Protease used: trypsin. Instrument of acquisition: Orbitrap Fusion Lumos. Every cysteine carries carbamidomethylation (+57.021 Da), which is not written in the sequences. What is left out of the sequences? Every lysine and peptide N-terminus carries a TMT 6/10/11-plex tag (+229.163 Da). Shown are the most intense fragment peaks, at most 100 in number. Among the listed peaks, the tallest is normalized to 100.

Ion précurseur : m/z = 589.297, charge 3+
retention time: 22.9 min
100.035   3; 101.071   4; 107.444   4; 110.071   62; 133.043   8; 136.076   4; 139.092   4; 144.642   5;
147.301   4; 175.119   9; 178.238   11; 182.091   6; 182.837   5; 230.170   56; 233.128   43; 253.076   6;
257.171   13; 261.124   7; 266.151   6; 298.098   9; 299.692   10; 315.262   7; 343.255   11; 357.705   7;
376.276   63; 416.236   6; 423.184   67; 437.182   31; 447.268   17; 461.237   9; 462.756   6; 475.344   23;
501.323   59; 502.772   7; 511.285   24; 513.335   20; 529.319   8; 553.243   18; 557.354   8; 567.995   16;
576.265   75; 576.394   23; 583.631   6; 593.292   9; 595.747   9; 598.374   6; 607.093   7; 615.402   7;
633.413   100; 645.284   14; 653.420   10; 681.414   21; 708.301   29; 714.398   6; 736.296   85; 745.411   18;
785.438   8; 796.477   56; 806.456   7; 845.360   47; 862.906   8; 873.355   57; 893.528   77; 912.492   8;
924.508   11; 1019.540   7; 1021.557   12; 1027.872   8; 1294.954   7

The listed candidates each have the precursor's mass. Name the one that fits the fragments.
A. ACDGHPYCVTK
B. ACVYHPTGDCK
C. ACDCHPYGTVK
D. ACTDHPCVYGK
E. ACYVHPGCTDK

Candidate C: ACDCHPYGTVK.

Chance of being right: 0.99
Explained peaks: 633.41: y4 | 736.30: b4 | 893.53: y6 | 576.27: b3 | 376.28: y1 | 110.07: Imm-H | 873.36: b5 | 230.17: cleaved tag | 796.48: y5 | 845.36: a5 | 233.13: int. PY-28 | 437.18: b5^2 | 708.30: a4 | 576.39: y3 | 475.34: y2 | 447.27: y6^2 | 595.75: b8^2 | 461.24: b2 | 298.10: int. CH | 133.04: Imm-C(cam) | 615.40: y4-18 | 261.12: int. PY | 136.08: Imm-Y